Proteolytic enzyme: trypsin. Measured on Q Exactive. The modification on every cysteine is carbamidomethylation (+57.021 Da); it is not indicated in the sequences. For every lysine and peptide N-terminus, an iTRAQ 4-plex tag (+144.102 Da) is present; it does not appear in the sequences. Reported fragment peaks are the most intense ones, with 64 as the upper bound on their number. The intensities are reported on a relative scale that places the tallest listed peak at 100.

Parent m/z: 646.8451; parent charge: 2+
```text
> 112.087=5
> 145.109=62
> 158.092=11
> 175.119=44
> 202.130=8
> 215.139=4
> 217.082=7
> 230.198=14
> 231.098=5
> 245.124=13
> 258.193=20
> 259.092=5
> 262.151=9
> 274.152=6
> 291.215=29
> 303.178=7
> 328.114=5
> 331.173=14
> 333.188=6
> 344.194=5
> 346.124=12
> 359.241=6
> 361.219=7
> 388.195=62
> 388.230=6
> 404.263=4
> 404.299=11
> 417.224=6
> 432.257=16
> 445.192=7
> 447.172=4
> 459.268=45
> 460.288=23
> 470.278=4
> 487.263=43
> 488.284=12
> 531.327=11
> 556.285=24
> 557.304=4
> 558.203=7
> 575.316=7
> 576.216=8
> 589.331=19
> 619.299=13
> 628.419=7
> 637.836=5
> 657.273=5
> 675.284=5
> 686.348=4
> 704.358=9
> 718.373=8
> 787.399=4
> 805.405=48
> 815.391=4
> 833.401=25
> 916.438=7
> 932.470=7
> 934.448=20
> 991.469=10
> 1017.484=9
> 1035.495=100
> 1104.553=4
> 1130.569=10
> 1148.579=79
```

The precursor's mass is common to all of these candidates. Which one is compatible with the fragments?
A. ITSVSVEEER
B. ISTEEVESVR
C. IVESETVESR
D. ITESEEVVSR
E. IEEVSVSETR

D: ITESEEVVSR.

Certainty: almost certain
Fragment ions:
y1	175.12
y2	262.15
y3	361.22
y4	460.29
y5	589.33
y6	718.37
y7	805.41
y8	934.45
y9	1035.50
b1	258.19
b2	359.24
b3	488.28
b4	575.32
b5	704.36
b6	833.40
b7	932.47
y1-NH3	158.09
y2-NH3	245.12
y3-NH3	344.19
y7-H2O	787.40
y8-H2O	916.44
y9-H2O	1017.48
b3-H2O	470.28
b4-H2O	557.30
b5-H2O	686.35
b6-H2O	815.39
a1	230.20
parent-H2O^2	637.84
int ES	217.08
int TE	231.10
int EE	259.09
int ESE-H2O	328.11
int ESE	346.12
int SEEV	445.19
int TESE	447.17
Imm-R-NH3	112.09
intact tag	145.11